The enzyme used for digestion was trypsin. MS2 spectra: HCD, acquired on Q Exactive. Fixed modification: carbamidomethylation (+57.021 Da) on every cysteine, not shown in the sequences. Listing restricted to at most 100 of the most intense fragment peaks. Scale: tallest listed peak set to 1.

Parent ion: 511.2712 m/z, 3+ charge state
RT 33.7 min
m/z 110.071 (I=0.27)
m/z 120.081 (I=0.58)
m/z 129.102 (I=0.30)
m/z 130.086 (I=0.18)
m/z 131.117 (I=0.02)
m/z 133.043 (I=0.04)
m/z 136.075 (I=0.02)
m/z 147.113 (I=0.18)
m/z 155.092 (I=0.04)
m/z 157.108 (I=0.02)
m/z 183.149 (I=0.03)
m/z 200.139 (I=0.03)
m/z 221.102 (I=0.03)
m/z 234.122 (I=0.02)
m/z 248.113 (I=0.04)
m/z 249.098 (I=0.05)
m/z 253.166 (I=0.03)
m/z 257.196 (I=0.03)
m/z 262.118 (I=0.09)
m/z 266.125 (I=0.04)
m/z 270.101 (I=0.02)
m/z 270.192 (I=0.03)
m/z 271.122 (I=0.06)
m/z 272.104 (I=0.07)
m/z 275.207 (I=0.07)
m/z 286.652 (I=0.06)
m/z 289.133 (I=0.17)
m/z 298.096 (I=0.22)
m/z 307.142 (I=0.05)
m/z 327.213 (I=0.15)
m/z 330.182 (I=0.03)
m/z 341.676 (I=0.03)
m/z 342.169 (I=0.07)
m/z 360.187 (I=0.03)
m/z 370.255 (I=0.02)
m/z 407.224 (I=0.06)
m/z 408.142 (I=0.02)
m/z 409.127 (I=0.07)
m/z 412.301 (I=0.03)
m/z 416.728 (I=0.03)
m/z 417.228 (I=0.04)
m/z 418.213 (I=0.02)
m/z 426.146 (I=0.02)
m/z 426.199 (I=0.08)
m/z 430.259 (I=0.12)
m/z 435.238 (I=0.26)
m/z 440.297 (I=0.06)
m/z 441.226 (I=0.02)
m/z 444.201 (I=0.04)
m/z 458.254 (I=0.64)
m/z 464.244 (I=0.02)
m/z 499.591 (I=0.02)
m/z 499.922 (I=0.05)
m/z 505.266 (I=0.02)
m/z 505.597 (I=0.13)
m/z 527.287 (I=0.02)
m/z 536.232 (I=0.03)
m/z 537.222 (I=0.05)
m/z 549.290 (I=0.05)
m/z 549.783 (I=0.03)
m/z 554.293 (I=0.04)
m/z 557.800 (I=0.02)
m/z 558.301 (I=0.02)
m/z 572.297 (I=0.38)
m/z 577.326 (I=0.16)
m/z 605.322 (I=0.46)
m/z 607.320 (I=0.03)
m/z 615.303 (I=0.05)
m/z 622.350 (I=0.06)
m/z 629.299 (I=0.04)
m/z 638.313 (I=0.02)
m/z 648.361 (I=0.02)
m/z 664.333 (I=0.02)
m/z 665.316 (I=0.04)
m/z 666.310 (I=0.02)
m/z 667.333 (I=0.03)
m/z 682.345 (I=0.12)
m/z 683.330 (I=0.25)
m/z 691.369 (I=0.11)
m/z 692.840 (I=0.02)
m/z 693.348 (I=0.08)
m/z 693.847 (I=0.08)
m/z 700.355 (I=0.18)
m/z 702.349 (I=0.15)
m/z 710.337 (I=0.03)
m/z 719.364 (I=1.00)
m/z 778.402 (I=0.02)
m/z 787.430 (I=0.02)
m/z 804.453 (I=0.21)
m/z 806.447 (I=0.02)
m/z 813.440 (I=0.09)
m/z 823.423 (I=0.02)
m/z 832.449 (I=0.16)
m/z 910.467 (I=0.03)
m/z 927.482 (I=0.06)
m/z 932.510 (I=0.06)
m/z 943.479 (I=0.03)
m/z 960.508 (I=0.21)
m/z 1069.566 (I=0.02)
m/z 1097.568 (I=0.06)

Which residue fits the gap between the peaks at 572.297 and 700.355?
The residue matching the gap of 128.058 is glutamine (Q), residue mass 128.059.

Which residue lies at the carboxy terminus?
Lysine (K)

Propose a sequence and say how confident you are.
RLGMFNIQHCKK
Confidence in the match: secure, 99%

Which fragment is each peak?
147.113 (y1), 275.207 (y2), 435.238 (y3), 572.297 (y4), 286.652 (y4++), 700.355 (y5), 813.440 (y6), 407.224 (y6++), 927.482 (y7), 464.244 (y7++), 270.192 (b2), 327.213 (b3), 458.254 (b4), 605.322 (b5), 719.364 (b6), 360.187 (b6++), 832.449 (b7), 416.728 (b7++), 960.508 (b8), 1097.568 (b9), 549.290 (b9++), 629.299 (b10++), 693.348 (b11++), 129.102 (y1-H2O), 130.086 (y1-NH3), 257.196 (y2-H2O), 417.228 (y3-H2O), 418.213 (y3-NH3), 683.330 (y5-NH3), 342.169 (y5-NH3++), 253.166 (b2-NH3), 441.226 (b4-NH3), 943.479 (b8-NH3), 430.259 (a4), 577.326 (a5), 691.369 (a6), 804.453 (a7), 932.510 (a8), 1069.566 (a9), 505.266 (p-H2O+++), 505.597 (p-NH3+++), 234.122 (int. FN-CO), 262.118 (int. FN), 266.125 (int. QH), 270.101 (int. HC-CO), 289.133 (int. CK), 298.096 (int. HC), 110.071 (imm. H), 120.081 (imm. F), 133.043 (imm. C(cam)), 693.847 (b11++ iso1)

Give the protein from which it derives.
Alpha-1-antitrypsin (SERPINA1, P01009), residues 247 to 258.

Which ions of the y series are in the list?
y1, y2, y3, y4, y5, y6 and y7.

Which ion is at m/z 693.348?
m/z 693.348 is due to b11++, that is, the first 11 residues (RLGMFNIQHCK), charge 2+.

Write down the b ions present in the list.
b2, b3, b4, b5, b6, b7, b8, b9, b10 and b11.